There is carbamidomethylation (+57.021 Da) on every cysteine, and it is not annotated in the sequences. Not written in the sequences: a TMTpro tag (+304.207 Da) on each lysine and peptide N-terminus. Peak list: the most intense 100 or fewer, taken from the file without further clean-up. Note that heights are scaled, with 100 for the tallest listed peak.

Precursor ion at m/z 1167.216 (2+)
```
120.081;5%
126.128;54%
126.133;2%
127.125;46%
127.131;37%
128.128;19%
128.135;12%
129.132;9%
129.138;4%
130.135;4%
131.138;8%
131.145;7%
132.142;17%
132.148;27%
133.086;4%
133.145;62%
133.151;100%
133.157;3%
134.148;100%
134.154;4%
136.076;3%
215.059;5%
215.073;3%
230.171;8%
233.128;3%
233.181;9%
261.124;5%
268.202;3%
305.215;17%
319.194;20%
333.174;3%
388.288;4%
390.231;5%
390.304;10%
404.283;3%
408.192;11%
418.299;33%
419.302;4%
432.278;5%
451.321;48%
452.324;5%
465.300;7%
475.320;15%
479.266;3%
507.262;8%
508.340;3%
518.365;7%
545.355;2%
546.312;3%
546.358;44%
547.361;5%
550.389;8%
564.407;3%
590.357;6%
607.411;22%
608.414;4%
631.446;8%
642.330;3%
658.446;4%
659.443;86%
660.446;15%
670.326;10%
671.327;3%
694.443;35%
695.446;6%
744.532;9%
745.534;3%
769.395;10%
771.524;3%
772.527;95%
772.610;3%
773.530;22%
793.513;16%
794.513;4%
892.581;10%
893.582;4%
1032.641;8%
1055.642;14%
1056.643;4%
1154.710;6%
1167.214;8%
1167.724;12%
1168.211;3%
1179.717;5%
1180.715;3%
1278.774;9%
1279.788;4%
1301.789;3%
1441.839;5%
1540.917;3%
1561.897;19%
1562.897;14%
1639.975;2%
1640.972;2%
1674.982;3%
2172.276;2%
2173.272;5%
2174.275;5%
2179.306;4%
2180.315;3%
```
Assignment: IGALLPYFVYVVSGVK
Posterior probability: 99%
Chemical formula: C102[13C]14H183N19[15N]4O26
Intensity explained: 90%
Bond coverage: 14 of 15
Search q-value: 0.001
Peak annotations:
y1	451.321
y2	550.389
y3	607.411
y4	694.443
y5	793.513
y6	892.581
y7	1055.642
y8	1154.710
y9	1301.789
y11	1561.897
y12	1674.982
b1	418.299
b2	475.320
b3	546.358
b4	659.443
b5	772.527
b7	1032.641
b8	1179.717
b9	1278.774
b10	1441.839
b11	1540.917
b12	1639.975
a1	390.304
a3	518.365
a4	631.446
a5	744.532
precursor(2+)	1167.214
int. PY-28	233.128
int. PY	261.124
int. PYF	408.192
int. PYFV	507.262
int. PYFVY	670.326
int. PYFVYV	769.395
immonium F	120.081
immonium Y	136.076
whole tag	305.215
tag reporter	126.128
tag reporter	126.133
tag reporter	127.125
tag reporter	127.131
tag reporter	128.128
tag reporter	128.135
tag reporter	129.132
tag reporter	129.138
tag reporter	130.135
tag reporter	131.138
tag reporter	131.145
tag reporter	132.142
tag reporter	132.148
tag reporter	133.145
tag reporter	133.151
tag reporter	133.157
tag reporter	134.148
tag reporter	134.154
b1 13C	419.302
y1 13C	452.324
b3 13C	547.361
y3 13C	608.414
b4 13C	660.446
int. PYFVY 13C	671.327
y4 13C	695.446
a5 13C	745.534
b5 13C	773.530
y5 13C	794.513
y6 13C	893.582
y7 13C	1056.643
precursor(2+) 13C	1167.724
b8 13C	1180.715
b9 13C	1279.788
y11 13C	1562.897
b12 13C	1640.972

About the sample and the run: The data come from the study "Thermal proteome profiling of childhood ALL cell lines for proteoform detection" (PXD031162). Organism of origin: Homo sapiens. Experimental condition: material: cells; health: childhood B cell precursor acute lymphoblastic leukemia; extract: soluble protein after heat treatment; fraction: 56. Digestion was done with trypsin. Instrument: Q Exactive HF (fragmentation by HCD).